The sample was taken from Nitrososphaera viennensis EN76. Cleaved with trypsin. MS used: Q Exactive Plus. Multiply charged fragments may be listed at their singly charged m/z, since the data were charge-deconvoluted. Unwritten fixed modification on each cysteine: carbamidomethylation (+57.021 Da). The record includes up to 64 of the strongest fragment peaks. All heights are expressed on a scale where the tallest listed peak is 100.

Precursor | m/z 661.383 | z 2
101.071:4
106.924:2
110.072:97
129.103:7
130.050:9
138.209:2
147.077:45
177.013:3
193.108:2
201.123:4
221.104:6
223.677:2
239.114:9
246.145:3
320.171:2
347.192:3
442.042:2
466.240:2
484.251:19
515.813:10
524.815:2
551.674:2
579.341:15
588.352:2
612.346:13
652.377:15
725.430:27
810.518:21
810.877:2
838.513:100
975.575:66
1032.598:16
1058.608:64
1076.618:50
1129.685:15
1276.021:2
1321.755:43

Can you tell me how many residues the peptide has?
Residues: 11.

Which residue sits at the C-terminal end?
That is glutamine (Q).

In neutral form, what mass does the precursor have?
A neutral mass of 1320.751 Da follows from (m/z − 1.00728) × 2.

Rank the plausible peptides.
RNLVELIHTVQ
Probability: 99%

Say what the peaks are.
101.07 -> Imm-Q, 110.07 -> Imm-H, 130.05 -> y1-NH3, 147.08 -> y1, 201.12 -> internal-TV, 221.10 -> internal-HT-H2O, 239.11 -> internal-HT, 246.15 -> y2, 347.19 -> y3, 466.24 -> y4-H2O, 484.25 -> y4, 579.34 -> b10-H2O(2+), 588.35 -> b10(2+), 612.35 -> b5, 652.38 -> precursor-H2O(2+), 725.43 -> b6, 810.52 -> a7, 838.51 -> b7, 975.58 -> b8, 1058.61 -> b9-H2O, 1076.62 -> b9, 1321.76 -> precursor

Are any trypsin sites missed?
The sequence shows 1: after R1.

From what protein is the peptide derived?
Nitroreductase-like protein (NVIE_000110, A0A060HEY4), residues 200 to 210.

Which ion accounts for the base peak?
The signal at m/z 838.513 corresponds to b7, namely the first 7 residues (RNLVELI), charge 1+.

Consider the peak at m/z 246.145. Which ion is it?
The ion at m/z 246.145 is y2, corresponding to the last 2 residues (VQ), charge 1+.